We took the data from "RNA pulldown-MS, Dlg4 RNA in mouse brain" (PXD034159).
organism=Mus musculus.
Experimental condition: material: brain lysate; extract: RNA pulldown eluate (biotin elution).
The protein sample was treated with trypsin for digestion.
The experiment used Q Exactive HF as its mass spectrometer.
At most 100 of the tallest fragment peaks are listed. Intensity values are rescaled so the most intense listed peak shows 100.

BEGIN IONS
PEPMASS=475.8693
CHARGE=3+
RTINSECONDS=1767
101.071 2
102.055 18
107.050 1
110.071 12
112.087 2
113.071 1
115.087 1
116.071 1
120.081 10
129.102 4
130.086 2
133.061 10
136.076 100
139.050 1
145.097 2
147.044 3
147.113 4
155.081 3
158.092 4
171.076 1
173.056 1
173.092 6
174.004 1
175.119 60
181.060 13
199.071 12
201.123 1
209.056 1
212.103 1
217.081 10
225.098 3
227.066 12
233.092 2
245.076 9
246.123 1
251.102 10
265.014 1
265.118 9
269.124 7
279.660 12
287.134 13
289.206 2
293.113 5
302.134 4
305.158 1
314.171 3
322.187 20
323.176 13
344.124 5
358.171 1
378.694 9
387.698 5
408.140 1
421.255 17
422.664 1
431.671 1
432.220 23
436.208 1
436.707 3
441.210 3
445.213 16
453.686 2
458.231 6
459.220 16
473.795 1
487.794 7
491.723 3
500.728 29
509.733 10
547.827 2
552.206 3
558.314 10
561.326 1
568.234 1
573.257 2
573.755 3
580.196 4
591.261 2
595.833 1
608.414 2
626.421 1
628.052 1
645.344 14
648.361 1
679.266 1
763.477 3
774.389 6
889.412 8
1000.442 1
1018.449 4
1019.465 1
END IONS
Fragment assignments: {"175.12": "y1", "322.19": "y2", "421.26": "y3", "558.31": "y4", "279.66": "y4++", "645.34": "y5", "323.18": "y5++", "774.39": "y6", "387.70": "y6++", "889.41": "y7", "445.21": "y7++", "1018.45": "y8", "509.73": "y8++", "591.26": "y9++", "245.08": "b2", "408.14": "b3", "158.09": "y1-NH3", "305.16": "y2-NH3", "314.17": "y5-H2O++", "378.69": "y6-H2O++", "436.21": "y7-H2O++", "1000.44": "y8-H2O", "500.73": "y8-H2O++", "227.07": "b2-H2O", "102.06": "a1", "217.08": "a2", "225.10": "internal SH", "265.12": "internal YE-CO", "293.11": "internal YE", "110.07": "imm H", "112.09": "imm R-NH3", "120.08": "imm F", "136.08": "imm Y"}
Best hit: EDYEDESHVFR, probability 0.99
Modified residues: none
Chemical formula: C61H84N16O24
Theoretical neutral mass: 1424.5844 Da
Bond coverage: 9 of 10
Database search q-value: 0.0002
Protein: Intracellular hyaluronan-binding protein 4 (Habp4, Q9JKS5)
Residues: 335-345
Order not shown by the fragments: E1-D2